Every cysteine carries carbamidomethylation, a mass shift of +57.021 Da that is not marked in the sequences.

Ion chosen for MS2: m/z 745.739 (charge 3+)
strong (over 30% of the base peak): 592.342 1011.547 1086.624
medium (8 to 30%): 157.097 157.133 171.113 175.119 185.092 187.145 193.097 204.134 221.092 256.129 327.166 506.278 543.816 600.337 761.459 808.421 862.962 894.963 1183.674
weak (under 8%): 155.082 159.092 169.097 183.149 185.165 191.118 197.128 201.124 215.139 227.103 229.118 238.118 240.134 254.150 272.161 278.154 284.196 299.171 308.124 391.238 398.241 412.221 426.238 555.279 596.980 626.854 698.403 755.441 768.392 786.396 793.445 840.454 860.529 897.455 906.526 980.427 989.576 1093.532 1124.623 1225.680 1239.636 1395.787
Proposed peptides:
- SPAAVEWVGLTLPGEKPEAVGK (prob. 99%)
Protein's organism: Myxococcus xanthus
Neutral mass: 2234.195 Da
Ion assignments: 157.097 -> a2+, 159.092 -> Imm-W, 185.092 -> b2+, 204.134 -> y2+, 238.118 -> b3-H2O+, 240.134 -> PAA internal, 254.150 -> GLT-H2O internal, 256.129 -> b3+, 272.161 -> GLT internal, 299.171 -> a4+, 327.166 -> b4+, 398.241 -> a5+, 412.221 -> PGEK internal, 426.238 -> b5+, 506.278 -> y10++, 555.279 -> b6+, 600.337 -> y6+, 698.403 -> y14++, 840.454 -> y8-NH3+, 897.455 -> b9+, 1011.547 -> y10+, 1124.623 -> y11+, 1225.680 -> y12+, 1395.787 -> y14+

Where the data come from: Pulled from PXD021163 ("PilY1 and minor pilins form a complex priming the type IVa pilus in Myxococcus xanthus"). organism=Myxococcus xanthus DK 1622. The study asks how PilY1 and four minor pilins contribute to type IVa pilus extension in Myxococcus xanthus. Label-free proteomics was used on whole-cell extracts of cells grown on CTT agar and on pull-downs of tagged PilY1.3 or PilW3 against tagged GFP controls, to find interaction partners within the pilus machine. The sample: strain: DK1622 derivative. Enzymatic digestion was performed using trypsin. For these measurements the instrument was Q Exactive.